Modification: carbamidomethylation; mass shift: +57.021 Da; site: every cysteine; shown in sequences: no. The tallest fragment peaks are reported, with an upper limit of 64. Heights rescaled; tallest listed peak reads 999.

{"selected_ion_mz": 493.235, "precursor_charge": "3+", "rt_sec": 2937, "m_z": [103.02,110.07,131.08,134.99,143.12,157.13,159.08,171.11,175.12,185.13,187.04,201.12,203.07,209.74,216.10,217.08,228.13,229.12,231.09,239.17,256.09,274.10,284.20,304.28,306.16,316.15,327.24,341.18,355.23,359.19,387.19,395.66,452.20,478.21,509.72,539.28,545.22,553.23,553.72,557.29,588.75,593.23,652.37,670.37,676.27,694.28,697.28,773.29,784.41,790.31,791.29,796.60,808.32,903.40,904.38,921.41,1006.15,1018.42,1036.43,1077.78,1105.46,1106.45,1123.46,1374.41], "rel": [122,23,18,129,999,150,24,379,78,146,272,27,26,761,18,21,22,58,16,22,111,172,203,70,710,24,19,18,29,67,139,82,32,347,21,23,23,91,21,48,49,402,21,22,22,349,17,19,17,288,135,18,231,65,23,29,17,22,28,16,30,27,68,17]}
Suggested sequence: GLLASDLNTDGDMR (confidence 99%)
PTMs: none
Elemental formula: C59H100N18O24S
Monoisotopic mass: 1476.6879 Da
Intensity explained: 78%
Backbone bonds with an ion: 11 of 13
From protein: Transcriptional repressor p66-alpha (GATAD2A, Q86YP4)
Residues: 34-47
Taxon: Homo sapiens
Order not shown by the fragments: G1-L2, G11-D12
Ions assigned: AS-CO internal (131.08), a2 (143.12), LA-CO internal (157.13), AS internal (159.08), b2 (171.11), y1 (175.12), LA internal (185.13), DL-CO internal (201.12), SD internal (203.07), NT internal (216.10), TD internal (217.08), LN internal (228.13), DL internal (229.12), ASD-H2O internal (256.09), ASD internal (274.10), b3 (284.20), y2 (306.16), SDL internal (316.15), a4 (327.24), b4 (355.23), LASD internal (387.19), y7-H2O^2 (395.66), y8-H2O^2 (452.20), y4 (478.21), y9-H2O^2 (509.72), b6-H2O (539.28), y10-H2O^2 (553.23), y10-NH3^2 (553.72), b6 (557.29), y11-H2O^2 (588.75), y5 (593.23), b7-H2O (652.37), b7 (670.37), y6-H2O (676.27), y6 (694.28), b8 (784.41), y7-H2O (790.31), y7-NH3 (791.29), y7 (808.32), y8-H2O (903.40), y8-NH3 (904.38), y8 (921.41), y9-H2O (1018.42), y9 (1036.43), y10-H2O (1105.46), y10-NH3 (1106.45), y10 (1123.46)

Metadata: Sampled organism(s): Homo sapiens. The study maps SUMOylation sites across the human proteome with a K0-SUMO enrichment strategy and examines co-modification with phosphorylation. U2OS cells were analysed in four replicates under control conditions and, as indicated by the CI label, after inhibition of cyclin-dependent kinases. Each sample was measured unfractionated and as seven fractions. Cleavage enzyme: trypsin. For these spectra the fragmentation method was HCD.